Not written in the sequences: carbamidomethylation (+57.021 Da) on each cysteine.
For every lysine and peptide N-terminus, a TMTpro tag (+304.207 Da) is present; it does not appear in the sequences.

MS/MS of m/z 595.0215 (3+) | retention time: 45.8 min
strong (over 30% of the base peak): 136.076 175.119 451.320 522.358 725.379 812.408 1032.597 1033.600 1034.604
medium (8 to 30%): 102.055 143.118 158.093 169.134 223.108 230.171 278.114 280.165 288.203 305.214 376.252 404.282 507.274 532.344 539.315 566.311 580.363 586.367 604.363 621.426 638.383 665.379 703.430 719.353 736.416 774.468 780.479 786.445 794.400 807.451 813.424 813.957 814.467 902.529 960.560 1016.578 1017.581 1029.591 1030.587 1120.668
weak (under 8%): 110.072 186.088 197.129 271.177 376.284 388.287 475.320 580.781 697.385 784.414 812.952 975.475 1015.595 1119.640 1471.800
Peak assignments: 451.32 [y1]; 580.36 [y2]; 780.48 [y4]; 566.31 [b3]; 665.38 [b4]; 736.42 [b5]; 807.45 [b6]; 102.06 [immonium E]; 305.21 [whole tag]
Possible peptides:
1) SSSVAAPVTVEK (probable)
Calculated mass: 1782.0384 Da | Precursor error: +2.4 ppm | Explained intensity: 14% | Neutral mass: 1782.043 Da
Further peaks fit a co-eluting peptide: VAEVAQIR/2 at m/z 595.36, with 175.12 [y1]; 288.20 [y2]; 475.32 [b2]; 586.37 [y5]; 604.36 [b3]; 703.43 [b4]; 774.47 [b5]; 786.45 [y7]; 902.53 [b6]

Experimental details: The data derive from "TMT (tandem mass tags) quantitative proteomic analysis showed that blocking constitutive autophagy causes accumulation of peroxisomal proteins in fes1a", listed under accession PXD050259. Sample from Arabidopsis thaliana. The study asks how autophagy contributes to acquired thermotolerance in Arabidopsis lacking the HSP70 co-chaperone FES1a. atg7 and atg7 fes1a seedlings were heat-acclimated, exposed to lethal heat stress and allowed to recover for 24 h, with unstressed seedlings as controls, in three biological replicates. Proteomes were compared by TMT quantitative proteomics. Sample conditions: material: seedlings; medium: MS solid medium. Digestion of the proteins employed trypsin. Recorded with HCD fragmentation (instrument: Q Exactive HF).